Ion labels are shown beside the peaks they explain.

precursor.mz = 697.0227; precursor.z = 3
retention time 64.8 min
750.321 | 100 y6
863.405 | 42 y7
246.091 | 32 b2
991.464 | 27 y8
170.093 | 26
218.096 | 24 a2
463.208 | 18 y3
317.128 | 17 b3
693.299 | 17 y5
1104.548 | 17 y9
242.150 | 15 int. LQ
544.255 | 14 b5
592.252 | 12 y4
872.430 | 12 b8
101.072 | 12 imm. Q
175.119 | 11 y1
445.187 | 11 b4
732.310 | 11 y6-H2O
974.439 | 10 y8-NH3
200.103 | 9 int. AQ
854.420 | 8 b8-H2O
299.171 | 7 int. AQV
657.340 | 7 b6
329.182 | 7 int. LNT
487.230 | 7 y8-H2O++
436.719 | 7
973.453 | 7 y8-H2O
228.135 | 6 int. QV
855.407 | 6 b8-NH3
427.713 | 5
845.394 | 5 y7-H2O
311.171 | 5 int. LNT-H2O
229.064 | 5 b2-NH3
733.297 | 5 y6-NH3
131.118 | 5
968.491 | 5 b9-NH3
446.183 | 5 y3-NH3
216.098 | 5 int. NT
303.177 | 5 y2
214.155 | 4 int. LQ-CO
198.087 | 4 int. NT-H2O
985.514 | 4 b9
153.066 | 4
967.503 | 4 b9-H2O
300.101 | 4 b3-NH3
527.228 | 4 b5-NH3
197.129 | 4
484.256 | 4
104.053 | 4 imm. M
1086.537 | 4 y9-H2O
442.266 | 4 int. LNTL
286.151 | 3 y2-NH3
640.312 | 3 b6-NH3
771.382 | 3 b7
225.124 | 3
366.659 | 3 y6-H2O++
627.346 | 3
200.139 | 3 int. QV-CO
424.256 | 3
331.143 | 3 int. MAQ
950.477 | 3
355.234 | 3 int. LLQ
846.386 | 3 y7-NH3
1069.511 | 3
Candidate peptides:
1. NMAQVLNTLLQLGTEC(+57.02)QR | 99%
Matched intensity: 89%
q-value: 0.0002
Observed mass: 2088.046 Da
Residues whose order the peaks leave open: N1-M2

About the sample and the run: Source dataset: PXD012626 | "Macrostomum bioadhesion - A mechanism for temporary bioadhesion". The sample was obtained from Macrostomum lignano. Experimental condition: strain: DV1; material: tail tissue; extract: deglycosylated. Digestion was done with trypsin. The spectra come from Q Exactive, and fragmentation was by HCD.